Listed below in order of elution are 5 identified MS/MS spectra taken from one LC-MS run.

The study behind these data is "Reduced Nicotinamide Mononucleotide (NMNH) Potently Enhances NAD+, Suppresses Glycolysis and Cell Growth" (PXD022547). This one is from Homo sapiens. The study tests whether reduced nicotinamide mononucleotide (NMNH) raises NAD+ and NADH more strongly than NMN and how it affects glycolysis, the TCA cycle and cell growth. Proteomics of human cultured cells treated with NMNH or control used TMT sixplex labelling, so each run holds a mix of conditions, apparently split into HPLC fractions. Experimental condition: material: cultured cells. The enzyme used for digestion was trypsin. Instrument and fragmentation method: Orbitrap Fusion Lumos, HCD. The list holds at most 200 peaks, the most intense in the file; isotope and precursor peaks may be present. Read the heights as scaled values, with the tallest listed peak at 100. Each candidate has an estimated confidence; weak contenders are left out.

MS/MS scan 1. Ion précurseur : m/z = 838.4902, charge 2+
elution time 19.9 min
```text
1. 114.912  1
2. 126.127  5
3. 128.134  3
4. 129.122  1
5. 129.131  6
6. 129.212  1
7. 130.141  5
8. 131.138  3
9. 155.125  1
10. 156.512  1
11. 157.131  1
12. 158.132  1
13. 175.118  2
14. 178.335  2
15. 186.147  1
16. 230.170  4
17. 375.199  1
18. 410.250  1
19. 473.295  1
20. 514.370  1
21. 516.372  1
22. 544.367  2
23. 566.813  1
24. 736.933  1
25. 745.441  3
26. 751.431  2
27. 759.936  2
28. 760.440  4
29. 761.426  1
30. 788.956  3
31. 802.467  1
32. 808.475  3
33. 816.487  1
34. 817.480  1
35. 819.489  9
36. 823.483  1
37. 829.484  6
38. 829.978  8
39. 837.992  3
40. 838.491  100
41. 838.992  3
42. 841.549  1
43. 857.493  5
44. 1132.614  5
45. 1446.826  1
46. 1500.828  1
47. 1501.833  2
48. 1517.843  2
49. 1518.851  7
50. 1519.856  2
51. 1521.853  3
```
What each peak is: 175.118 y1 +R, 375.199 y3 +AE, 819.489 y5 +SK(+229.16), 410.250 y5^2, 1132.614 y8 +PTD, 566.813 y8^2, 745.441 y9^2 +K(+229.16), 788.956 y10^2 +S, 544.367 b3 +VSK(+229.16), 857.493 b6 +PTD, 751.431 b10^2, 802.467 y5-NH3, 736.933 y9-NH3^2, 516.372 a3, 829.484 p-H2O^2, 829.978 p-NH3^2, 838.491 p^2, 230.170 tag ion, 126.127 reporter ion, 128.134 reporter ion, 129.131 reporter ion, 130.141 reporter ion, 131.138 reporter ion, 838.992 p^2 13C
Call: VSK(+229.16)PTDSK(+229.16)AER
Chance of being right: 99%
Close rivals: none close
Explained intensity: 82%

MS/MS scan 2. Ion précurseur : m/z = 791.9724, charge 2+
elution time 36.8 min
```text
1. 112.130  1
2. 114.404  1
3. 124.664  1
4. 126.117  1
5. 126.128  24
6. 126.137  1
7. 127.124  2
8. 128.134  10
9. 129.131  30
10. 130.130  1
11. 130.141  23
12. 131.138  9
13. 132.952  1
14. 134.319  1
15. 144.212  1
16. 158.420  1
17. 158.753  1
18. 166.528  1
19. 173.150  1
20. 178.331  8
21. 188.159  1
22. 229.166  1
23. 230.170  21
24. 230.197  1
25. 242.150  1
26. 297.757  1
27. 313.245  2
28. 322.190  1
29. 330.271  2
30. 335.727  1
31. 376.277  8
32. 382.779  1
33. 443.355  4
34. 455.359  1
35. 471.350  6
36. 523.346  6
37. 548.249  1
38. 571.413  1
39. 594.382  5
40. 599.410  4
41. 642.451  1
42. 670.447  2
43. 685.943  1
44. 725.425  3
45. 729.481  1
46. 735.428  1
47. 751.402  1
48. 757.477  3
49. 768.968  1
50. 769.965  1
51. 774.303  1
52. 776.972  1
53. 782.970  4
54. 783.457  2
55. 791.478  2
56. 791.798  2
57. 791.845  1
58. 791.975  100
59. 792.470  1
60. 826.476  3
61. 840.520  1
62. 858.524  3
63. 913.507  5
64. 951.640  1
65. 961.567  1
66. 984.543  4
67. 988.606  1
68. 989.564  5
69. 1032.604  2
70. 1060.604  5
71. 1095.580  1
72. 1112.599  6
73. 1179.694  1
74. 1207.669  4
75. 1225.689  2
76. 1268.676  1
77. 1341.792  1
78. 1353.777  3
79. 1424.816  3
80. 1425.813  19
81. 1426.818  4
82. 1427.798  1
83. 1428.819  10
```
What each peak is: 376.277 y1 +K(+229.16), 523.346 y2 +F, 594.382 y3 +A, 725.425 y4 +M, 826.476 y5 +T, 913.507 y6 +S, 984.543 y7 +A, 1112.599 y8 +Q, 1225.689 y9 +I, 471.350 b2 +K(+229.16)I, 599.410 b3 +Q, 670.447 b4 +A, 757.477 b5 +S, 858.524 b6 +T, 989.564 b7 +M, 1060.604 b8 +A, 1207.669 b9 +F, 1095.580 y8-NH3, 840.520 b6-H2O, 330.271 a1, 443.355 a2, 571.413 a3, 642.451 a4, 729.481 a5, 961.567 a7, 1032.604 a8, 782.970 p-H2O^2, 783.457 p-NH3^2, 791.975 p^2, 242.150 int(IQ), 230.170 tag ion, 126.117 reporter ion, 126.128 reporter ion, 126.137 reporter ion, 127.124 reporter ion, 128.134 reporter ion, 129.131 reporter ion, 130.130 reporter ion, 130.141 reporter ion, 131.138 reporter ion, 792.470 p^2 13C
Call: K(+229.16)IQASTMAFK(+229.16)
Chance of being right: 95%
Close rivals: (+229.16)-KIQASTMAFK(+229.16) (5%)
Localization is not certain.
Explained intensity: 80%

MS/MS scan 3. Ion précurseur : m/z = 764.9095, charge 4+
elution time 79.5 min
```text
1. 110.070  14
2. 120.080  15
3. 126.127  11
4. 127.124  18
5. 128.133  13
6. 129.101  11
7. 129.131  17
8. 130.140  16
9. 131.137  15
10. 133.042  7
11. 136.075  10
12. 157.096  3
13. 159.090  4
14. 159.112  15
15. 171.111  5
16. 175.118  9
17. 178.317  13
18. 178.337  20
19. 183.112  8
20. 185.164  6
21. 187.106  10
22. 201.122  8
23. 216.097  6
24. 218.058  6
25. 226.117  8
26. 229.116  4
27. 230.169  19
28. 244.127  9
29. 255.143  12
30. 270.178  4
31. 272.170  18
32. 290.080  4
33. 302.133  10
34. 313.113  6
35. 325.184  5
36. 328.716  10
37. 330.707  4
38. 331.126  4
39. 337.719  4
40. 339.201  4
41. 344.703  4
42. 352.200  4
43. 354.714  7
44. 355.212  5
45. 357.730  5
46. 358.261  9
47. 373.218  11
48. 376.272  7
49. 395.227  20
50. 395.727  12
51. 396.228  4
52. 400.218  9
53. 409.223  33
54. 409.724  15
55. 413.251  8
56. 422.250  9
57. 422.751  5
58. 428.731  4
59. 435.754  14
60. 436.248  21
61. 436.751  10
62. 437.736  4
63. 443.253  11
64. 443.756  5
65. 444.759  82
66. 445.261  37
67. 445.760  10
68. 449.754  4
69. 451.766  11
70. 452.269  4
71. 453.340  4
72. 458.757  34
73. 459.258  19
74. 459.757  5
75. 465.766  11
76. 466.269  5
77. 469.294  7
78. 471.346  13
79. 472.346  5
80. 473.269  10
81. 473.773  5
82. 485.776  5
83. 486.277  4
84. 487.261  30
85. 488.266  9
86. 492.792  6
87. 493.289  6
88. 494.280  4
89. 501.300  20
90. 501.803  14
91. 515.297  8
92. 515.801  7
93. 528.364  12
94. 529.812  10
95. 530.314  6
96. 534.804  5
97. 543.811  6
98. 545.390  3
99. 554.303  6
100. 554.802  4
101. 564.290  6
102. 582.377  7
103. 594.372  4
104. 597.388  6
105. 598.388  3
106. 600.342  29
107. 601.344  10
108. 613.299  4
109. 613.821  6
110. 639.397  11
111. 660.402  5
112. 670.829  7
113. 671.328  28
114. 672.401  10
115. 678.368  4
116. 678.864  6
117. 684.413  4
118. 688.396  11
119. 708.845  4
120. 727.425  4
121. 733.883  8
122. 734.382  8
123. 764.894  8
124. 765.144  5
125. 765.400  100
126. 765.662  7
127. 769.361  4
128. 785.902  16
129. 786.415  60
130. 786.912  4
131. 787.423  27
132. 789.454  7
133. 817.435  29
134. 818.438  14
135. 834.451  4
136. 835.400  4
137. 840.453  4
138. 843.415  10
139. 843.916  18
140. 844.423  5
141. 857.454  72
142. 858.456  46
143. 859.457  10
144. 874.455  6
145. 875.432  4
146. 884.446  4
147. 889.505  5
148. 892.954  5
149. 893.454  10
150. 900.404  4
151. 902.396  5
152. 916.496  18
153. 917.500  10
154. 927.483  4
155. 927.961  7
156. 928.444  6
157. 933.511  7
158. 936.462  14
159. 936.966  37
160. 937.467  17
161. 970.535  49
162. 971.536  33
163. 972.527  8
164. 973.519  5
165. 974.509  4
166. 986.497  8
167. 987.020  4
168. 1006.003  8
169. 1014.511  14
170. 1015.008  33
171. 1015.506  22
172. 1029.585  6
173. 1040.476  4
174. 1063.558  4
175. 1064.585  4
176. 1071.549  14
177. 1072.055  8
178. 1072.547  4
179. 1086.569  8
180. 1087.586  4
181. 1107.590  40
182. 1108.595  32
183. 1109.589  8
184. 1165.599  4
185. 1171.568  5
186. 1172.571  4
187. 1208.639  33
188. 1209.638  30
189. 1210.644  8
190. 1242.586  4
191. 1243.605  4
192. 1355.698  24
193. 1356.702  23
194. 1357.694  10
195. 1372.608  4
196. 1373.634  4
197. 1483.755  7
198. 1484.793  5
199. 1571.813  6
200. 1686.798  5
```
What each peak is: 175.118 y1 +R, 272.170 y2 +P, 373.218 y3 +T, 487.261 y4 +N, 600.342 y5 +I, 786.415 y6 +W, 857.454 y7 +A, 970.535 y8 +L, 485.776 y8^2, 1107.590 y9 +H, 554.303 y9^2, 1208.639 y10 +T, 1355.698 y11 +F, 678.368 y11^2, 1483.755 y12 +Q, 785.902 y13^2 +S, 843.415 y14^2 +D, 892.954 y15^2 +V, 936.462 y16^2 +S, 1014.511 y18^2 +GV, 471.346 b2 +K(+229.16)L, 528.364 b3 +G, 688.396 b4 +C(+57.02), 344.703 b4^2, 817.435 b5 +E, 409.223 b5^2, 916.496 b6 +V, 458.757 b6^2, 1029.585 b7 +L, 515.297 b7^2, 543.811 b8^2 +G, 255.143 y2-NH3, 733.883 y12-NH3^2, 884.446 y15-NH3^2, 927.961 y16-NH3^2, 1006.003 y18-NH3^2, 453.340 b2-H2O, 400.218 b5-H2O^2, 449.754 b6-H2O^2, 534.804 b8-H2O^2, 660.402 a4, 129.101 int(GV-CO), 157.096 int(GV), 159.112 int(VS-CO), 171.111 int(LG), 187.106 int(VS), 201.122 int(EV-CO), 216.097 int(SQ), 218.058 int(GC(+57.02)), 226.117 int(GVS-H2O), 229.116 int(EV), 244.127 int(GVS), 270.178 int(VLG), 290.080 int(C(+57.02)E), 302.133 int(SVD), 110.070 imm. H, 120.080 imm. F, 133.042 imm. C(cam), 159.090 imm. W, 230.169 tag ion, 126.127 reporter ion, 127.124 reporter ion, 128.133 reporter ion, 129.131 reporter ion, 130.140 reporter ion, 131.137 reporter ion, 409.724 b5^2 13C, 459.258 b6^2 13C, 459.757 b6^2 13C2, 472.346 b2 13C, 486.277 y8^2 13C, 488.266 y4 13C, 515.801 b7^2 13C, 554.802 y9^2 13C, 601.344 y5 13C, 678.864 y11^2 13C, 734.382 y12-NH3^2 13C, 787.423 y6 13C, 818.438 b5 13C, 843.916 y14^2 13C, 844.423 y14^2 13C2, 858.456 y7 13C, 859.457 y7 13C2, 893.454 y15^2 13C, 917.500 b6 13C, 971.536 y8 13C, 1108.595 y9 13C, 1109.589 y9 13C2, 1209.638 y10 13C, 1210.644 y10 13C2, 1356.702 y11 13C, 1357.694 y11 13C2
Call: K(+229.16)LGC(+57.02)EVLGVSVDSQFTHLAWINTPR
Chance of being right: 98%
Close rivals: none close
Explained intensity: 56%

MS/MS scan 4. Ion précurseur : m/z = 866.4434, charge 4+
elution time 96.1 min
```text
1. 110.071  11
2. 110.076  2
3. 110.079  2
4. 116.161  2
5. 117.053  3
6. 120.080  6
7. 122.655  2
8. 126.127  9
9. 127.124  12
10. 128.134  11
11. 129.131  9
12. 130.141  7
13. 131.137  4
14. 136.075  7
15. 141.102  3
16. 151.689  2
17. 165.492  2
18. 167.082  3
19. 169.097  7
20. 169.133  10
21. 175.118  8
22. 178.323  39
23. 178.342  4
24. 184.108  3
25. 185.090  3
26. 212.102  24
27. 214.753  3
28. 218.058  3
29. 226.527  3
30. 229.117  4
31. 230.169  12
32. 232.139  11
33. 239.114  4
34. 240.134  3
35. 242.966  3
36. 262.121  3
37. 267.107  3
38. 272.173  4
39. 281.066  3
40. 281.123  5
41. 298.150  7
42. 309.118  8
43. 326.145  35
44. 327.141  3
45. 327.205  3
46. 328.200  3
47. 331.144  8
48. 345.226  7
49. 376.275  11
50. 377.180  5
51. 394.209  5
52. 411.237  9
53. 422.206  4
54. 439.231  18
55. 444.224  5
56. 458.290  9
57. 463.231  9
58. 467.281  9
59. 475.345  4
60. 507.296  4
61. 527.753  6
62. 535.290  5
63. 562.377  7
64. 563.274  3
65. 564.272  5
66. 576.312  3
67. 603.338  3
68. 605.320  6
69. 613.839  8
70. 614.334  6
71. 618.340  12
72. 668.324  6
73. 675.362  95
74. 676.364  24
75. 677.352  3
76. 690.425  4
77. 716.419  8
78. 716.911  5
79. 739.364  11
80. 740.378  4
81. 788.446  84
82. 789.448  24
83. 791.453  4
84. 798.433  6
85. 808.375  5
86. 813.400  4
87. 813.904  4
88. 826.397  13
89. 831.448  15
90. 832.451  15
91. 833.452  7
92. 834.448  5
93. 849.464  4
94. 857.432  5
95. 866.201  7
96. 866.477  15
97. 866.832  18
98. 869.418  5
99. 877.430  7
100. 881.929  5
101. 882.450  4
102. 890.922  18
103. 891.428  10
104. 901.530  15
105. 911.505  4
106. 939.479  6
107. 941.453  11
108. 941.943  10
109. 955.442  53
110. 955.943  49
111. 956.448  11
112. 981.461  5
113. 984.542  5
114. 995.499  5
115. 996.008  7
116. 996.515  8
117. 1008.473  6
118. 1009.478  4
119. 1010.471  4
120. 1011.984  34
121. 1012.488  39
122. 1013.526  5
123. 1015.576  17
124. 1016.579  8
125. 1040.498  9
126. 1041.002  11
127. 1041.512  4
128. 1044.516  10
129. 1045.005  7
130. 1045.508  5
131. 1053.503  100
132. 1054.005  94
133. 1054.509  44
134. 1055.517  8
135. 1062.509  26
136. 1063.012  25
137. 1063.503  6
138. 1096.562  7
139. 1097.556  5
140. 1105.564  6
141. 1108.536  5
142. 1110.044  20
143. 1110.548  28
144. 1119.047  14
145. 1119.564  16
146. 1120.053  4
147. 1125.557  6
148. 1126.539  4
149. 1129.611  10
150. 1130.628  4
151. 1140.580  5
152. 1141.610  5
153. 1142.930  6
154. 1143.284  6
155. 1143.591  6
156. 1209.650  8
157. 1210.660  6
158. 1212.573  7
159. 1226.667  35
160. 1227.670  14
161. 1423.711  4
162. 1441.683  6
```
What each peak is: 175.118 y1 +R, 232.139 y2 +G, 345.226 y3 +I, 618.340 y5 +C(+57.02)I, 675.362 y6 +G, 788.446 y7 +I, 901.530 y8 +L, 1015.576 y9 +N, 1129.611 y10 +N, 1226.667 y11 +P, 613.839 y11^2, 668.324 b3 +(+229.16)-GYW(+31.99), 739.364 b4 +A, 826.397 b5 +S, 939.479 b6 +L, 1212.573 b9 +DAS, 1441.683 b11 +TQ, 890.922 b14^2 +TTH, 955.442 b15^2 +E, 1011.984 b16^2 +L, 1062.509 b17^2 +T, 1119.047 b18^2 +I, 328.200 y3-NH3, 1209.650 y11-NH3, 605.320 y11-NH3^2, 808.375 b5-H2O, 1053.503 b17-H2O^2, 1110.044 b18-H2O^2, 184.108 int(PN-CO), 212.102 int(PN), 218.058 int(GC(+57.02)), 229.117 int(LD), 239.114 int(TH), 267.107 int(HE), 326.145 int(PNN), 331.144 int(IGC(+57.02)), 439.231 int(IPNN), 110.071 imm. H, 136.075 imm. Y, 230.169 tag ion, 126.127 reporter ion, 127.124 reporter ion, 128.134 reporter ion, 129.131 reporter ion, 130.141 reporter ion, 131.137 reporter ion, 676.364 y6 13C, 789.448 y7 13C, 891.428 b14^2 13C, 955.943 b15^2 13C, 956.448 b15^2 13C2, 1012.488 b16^2 13C, 1016.579 y9 13C, 1054.005 b17-H2O^2 13C, 1054.509 b17-H2O^2 13C2, 1063.012 b17^2 13C, 1110.548 b18-H2O^2 13C, 1210.660 y11-NH3 13C, 1227.670 y11 13C
Call: (+229.16)-GYW(+31.99)ASLDASTQTTHELTIPNNLIGC(+57.02)IIGR
Chance of being right: 85%
Close rivals: none close
Explained intensity: 66%

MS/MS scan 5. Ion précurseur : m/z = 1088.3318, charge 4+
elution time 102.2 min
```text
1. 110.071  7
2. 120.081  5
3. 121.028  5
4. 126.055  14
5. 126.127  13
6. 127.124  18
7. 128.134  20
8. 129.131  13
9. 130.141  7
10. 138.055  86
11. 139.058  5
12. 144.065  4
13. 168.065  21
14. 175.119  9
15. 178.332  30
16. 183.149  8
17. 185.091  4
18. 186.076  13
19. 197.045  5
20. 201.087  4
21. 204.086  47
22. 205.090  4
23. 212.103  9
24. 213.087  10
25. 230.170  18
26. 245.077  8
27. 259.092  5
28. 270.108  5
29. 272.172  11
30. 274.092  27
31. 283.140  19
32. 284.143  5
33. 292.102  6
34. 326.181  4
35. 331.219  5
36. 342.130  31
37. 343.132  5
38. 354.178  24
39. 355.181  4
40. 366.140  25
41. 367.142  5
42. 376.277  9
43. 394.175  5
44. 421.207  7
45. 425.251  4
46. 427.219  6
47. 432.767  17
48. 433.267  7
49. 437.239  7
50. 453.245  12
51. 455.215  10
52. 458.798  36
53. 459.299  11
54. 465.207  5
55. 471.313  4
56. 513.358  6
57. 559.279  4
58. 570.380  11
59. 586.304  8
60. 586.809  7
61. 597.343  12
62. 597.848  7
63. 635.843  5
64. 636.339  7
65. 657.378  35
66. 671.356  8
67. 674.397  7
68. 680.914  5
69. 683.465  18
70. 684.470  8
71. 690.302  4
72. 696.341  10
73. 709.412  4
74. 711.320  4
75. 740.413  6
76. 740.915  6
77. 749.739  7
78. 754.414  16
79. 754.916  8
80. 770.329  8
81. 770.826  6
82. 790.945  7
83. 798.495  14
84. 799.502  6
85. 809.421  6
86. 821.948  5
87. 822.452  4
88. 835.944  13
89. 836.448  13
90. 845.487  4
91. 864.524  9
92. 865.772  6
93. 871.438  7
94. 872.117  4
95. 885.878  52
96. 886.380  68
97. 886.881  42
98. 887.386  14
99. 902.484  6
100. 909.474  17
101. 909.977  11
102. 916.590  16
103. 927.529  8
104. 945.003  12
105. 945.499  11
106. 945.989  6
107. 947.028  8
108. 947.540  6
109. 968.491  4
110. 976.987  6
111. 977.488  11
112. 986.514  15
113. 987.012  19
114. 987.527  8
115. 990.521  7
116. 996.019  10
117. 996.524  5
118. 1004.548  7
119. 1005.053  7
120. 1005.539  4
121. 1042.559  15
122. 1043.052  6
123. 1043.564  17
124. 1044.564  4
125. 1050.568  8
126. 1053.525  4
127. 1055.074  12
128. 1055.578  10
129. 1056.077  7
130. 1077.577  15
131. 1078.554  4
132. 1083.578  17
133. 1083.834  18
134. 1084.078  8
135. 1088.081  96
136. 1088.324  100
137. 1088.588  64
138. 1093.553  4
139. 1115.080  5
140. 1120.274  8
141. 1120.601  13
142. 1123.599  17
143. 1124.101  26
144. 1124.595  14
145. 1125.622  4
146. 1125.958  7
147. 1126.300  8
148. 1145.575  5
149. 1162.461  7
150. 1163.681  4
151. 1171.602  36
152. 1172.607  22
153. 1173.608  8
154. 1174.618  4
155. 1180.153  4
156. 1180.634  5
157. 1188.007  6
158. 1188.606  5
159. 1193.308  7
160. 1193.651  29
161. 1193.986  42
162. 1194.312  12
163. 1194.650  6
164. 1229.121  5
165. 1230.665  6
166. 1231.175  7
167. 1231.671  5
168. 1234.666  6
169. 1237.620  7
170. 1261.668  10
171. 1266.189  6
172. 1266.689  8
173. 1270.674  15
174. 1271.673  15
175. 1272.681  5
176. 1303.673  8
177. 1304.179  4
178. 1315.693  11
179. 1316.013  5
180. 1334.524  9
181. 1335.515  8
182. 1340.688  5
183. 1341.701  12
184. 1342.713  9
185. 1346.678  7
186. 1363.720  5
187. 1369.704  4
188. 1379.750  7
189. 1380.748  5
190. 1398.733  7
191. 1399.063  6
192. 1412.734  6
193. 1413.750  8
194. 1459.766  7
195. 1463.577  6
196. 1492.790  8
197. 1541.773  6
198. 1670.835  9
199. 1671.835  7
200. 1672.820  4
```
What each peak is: 175.119 y1 +R, 864.524 y5, 432.767 y5^2, 597.343 y8^2 +ITD, 1379.750 y10 +AD, 947.028 y15^2, 1004.548 y16^2 +D, 1055.074 y17^2 +T, 1123.599 y18^2 +H, 1180.153 y19^2 +I, 1230.665 y20^2 +T, 1266.189 y21^2 +A, 331.219 b1 +(+229.16)-T, 916.590 b4 +LK(+229.16)N(+0.98), 458.798 b4^2, 674.397 b9^2, 754.414 b10^2 +C(+57.02), 835.944 b11^2 +Y, 909.474 b12^2 +F, 945.003 b13^2 +A, 990.521 b23^3, 1115.080 y18-NH3^2, 1412.734 y23-NH3^2, 986.514 b14-H2O^2, 1043.564 b15-NH3^2, 1083.578 p-NH3^4, 453.245 int(TIHT), 110.071 imm. H, 120.081 imm. F, 230.170 tag ion, 126.127 reporter ion, 127.124 reporter ion, 128.134 reporter ion, 129.131 reporter ion, 130.141 reporter ion, 433.267 y5^2 13C, 459.299 b4^2 13C, 597.848 y8^2 13C, 754.916 b10^2 13C, 836.448 b11^2 13C, 909.977 b12^2 13C, 945.499 b13^2 13C, 987.012 b14-H2O^2 13C, 1005.053 y16^2 13C, 1055.578 y17^2 13C, 1056.077 y17^2 13C2, 1083.834 p-NH3^4 13C, 1084.078 p-NH3^4 13C2, 1124.101 y18^2 13C, 1124.595 y18^2 13C2, 1231.175 y20^2 13C, 1231.671 y20^2 13C2, 1266.689 y21^2 13C, 1380.748 y10 13C
Call: (+229.16)-TLK(+229.16)N(+0.98)GTTTAC(+57.02)YFATIHTDSSLLLADITDK(+229.16)FGQR as its M+2 isotope
Chance of being right: 90%
Close rivals: none close
Explained intensity: 26%